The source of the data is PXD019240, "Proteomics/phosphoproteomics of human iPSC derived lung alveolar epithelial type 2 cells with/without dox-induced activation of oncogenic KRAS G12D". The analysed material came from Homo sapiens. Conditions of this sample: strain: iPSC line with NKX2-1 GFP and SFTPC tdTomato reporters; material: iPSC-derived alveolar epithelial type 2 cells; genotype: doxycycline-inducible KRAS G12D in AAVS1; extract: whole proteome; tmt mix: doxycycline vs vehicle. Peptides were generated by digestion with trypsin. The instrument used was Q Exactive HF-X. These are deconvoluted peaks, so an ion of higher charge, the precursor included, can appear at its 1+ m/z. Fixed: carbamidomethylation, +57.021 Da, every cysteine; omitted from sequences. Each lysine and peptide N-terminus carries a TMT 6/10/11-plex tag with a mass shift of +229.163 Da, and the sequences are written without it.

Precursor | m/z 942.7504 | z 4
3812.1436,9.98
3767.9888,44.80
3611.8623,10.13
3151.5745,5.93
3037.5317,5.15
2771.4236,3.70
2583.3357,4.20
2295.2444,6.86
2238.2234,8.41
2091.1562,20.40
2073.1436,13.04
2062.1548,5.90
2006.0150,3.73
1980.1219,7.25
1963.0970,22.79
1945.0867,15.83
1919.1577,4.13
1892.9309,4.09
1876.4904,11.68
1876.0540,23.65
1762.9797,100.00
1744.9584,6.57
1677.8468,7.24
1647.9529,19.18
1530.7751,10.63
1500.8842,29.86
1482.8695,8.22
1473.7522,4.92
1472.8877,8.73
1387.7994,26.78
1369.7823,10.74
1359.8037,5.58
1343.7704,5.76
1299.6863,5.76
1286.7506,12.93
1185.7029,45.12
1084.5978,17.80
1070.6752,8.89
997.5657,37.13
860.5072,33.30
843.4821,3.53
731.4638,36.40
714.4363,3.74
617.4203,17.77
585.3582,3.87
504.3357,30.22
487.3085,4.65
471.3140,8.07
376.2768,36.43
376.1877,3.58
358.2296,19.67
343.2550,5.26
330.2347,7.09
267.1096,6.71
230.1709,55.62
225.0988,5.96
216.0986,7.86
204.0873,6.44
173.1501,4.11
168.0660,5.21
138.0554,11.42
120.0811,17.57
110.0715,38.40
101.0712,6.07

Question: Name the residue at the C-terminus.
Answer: K = lysine.

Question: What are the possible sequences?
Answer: QINQKDTTLFDLSQFGSSNTSHENLQK
Match confidence: 99%

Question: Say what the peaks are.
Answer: 101.07 imm. Q, 110.07 imm. H, 120.08 imm. F, 216.10 SQ internal, 225.10 SH internal, 230.17 cleaved tag, 267.11 HE internal, 330.23 a1, 358.23 b1, 376.19 LFD internal, 376.28 y1, 471.31 b2, 487.31 y2-NH3, 504.34 y2, 585.36 b3, 617.42 y3, 714.44 y4-NH3, 731.46 y4, 843.48 y5-NH3, 860.51 y5, 997.57 y6, 1070.68 b5, 1084.60 y7, 1185.70 b6, 1286.75 b7, 1299.69 y9, 1359.80 a8, 1369.78 b8-H2O, 1387.80 b8, 1472.89 a9, 1473.75 y11, 1482.87 b9-H2O, 1500.88 b9, 1530.78 y12, 1647.95 b10, 1677.85 y13, 1744.96 b11-H2O, 1762.98 b11, 1876.05 b12, 1892.93 y15, 1945.09 b13-H2O, 1963.10 b13, 2006.02 y16, 2073.14 b14-H2O, 2091.16 b14, 2238.22 b15, 2295.24 b16, 2583.34 b19, 2771.42 b21, 3037.53 b23, 3151.57 b24, 3767.99 prec

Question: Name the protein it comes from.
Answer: DNA mismatch repair protein Msh3 (MSH3, P20585), residues 189 to 215.

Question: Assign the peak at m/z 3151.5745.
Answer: Identity of m/z 3151.5745: b24 - the first 24 residues (QINQKDTTLFDLSQFGSSNTSHEN), charge 1+.